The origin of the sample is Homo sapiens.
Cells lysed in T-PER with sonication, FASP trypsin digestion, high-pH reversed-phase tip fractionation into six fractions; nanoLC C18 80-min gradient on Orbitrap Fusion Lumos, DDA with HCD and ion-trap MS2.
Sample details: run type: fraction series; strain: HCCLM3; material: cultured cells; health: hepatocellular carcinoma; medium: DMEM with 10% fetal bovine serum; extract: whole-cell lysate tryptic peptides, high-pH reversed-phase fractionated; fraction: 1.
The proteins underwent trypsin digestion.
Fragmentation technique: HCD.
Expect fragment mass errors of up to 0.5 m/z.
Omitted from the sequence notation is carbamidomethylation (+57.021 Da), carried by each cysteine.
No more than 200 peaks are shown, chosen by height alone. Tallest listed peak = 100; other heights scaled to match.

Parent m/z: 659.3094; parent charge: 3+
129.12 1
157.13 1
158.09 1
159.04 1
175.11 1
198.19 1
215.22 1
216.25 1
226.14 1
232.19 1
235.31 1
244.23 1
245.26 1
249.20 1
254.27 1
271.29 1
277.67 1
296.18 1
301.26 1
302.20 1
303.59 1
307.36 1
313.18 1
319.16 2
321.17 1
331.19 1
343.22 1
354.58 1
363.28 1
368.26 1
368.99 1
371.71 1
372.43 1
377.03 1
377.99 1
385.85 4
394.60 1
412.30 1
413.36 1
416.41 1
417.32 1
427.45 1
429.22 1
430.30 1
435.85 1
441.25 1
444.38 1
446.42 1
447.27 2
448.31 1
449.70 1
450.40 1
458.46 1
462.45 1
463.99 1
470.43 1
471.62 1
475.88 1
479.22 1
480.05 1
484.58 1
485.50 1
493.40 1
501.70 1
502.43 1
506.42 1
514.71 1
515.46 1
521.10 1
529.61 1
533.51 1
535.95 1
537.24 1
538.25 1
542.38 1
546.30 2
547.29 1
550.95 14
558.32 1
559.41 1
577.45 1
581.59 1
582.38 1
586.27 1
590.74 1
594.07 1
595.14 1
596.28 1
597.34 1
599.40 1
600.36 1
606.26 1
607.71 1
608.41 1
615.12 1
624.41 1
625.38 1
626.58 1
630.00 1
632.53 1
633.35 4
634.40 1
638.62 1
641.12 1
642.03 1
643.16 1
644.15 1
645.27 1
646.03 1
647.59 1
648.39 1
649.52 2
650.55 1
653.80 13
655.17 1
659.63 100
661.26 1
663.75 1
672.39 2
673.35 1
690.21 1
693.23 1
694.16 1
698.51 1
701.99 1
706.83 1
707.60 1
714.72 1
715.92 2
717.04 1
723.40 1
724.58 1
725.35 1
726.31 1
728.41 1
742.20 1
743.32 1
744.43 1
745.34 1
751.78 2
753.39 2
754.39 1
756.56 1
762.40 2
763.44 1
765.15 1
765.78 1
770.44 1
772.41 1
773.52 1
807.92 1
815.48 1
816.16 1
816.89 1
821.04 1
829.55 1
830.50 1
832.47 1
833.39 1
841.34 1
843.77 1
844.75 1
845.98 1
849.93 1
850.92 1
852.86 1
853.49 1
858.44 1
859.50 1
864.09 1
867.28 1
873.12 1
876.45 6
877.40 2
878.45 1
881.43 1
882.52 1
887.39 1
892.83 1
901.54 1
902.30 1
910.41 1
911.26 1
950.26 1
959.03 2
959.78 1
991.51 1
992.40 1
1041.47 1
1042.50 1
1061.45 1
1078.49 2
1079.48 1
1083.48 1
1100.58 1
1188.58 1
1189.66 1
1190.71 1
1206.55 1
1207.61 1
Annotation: {"550.95": "b10^2", "876.45": "y8", "633.35": "y6", "385.85": "b7^2", "1078.49": "y10", "672.39": "b12^2", "715.92": "b13^2", "447.27": "y4", "762.40": "y7", "877.40": "y8 M+1", "753.39": "b7-NH3", "546.30": "y5", "319.16": "y3", "991.51": "y9", "1206.55": "y11", "449.70": "b8^2", "829.55": "b15^2", "175.11": "y1", "634.40": "y6 M+1", "313.18": "b2", "1079.48": "y10 M+1", "754.39": "b7-NH3 M+1", "992.40": "y9 M+1", "448.31": "y4 M+1", "232.19": "y2", "1207.61": "y11 M+1", "129.12": "a1", "547.29": "y5 M+1", "770.44": "b7", "763.44": "y7 M+1"}
Suggested sequence: RRPSGSEQSDNESVQSGR
Conf.: 99%
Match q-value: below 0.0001
Protein match: RNA polymerase-associated protein CTR9 homolog (CTR9, Q6PD62)
Location: 1094-1111
Taxon: Homo sapiens
Precursor neutral mass: 1974.906 Da
Residues whose order the peaks leave open: P3-E7